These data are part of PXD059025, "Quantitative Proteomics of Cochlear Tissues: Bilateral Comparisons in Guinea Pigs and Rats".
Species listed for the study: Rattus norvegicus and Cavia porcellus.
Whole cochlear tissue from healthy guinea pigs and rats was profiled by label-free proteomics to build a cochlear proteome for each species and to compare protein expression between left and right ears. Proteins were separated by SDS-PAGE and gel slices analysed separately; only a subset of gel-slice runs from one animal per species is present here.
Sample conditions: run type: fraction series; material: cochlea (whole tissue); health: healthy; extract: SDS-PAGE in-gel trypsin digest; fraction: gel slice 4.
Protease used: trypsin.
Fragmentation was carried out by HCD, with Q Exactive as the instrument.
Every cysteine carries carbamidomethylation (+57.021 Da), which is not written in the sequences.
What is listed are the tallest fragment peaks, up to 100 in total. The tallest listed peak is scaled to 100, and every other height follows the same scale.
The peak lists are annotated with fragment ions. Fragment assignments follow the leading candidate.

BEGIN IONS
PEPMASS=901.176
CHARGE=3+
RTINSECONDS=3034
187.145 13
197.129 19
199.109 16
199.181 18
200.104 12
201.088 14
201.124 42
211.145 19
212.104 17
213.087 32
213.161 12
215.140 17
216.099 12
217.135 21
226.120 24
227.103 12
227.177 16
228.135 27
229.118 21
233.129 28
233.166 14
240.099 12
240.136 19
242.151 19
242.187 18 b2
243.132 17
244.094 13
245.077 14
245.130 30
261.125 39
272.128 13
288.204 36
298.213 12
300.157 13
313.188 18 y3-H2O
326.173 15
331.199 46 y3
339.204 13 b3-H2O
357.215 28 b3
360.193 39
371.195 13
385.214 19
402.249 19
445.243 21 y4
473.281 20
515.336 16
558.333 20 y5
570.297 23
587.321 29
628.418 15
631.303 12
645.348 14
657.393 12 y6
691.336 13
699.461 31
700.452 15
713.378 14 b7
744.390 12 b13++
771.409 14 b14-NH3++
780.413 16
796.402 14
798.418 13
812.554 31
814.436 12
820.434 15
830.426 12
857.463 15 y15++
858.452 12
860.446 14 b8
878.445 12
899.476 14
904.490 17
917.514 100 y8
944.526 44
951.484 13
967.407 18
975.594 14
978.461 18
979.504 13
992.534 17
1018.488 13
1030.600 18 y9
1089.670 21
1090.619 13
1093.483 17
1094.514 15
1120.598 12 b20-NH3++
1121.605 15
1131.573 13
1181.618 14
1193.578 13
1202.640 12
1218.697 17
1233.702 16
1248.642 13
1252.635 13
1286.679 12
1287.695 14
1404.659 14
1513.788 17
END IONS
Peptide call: LKDIAGDFKEQLEALIPYVLNPSK (prob. 0.99)
Modifications: none | Molecular formula: C125H201N29O37 | Calculated monoisotopic mass: 2700.4738 Da | Bond coverage: 12 of 23 | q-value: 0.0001 | Species: Cavia porcellus | Measured neutral mass: 2700.506 Da | Residues the ladder does not order: L1-K2, I4-D7, E10-E13, A14-L15, P17-Y18, P22-K24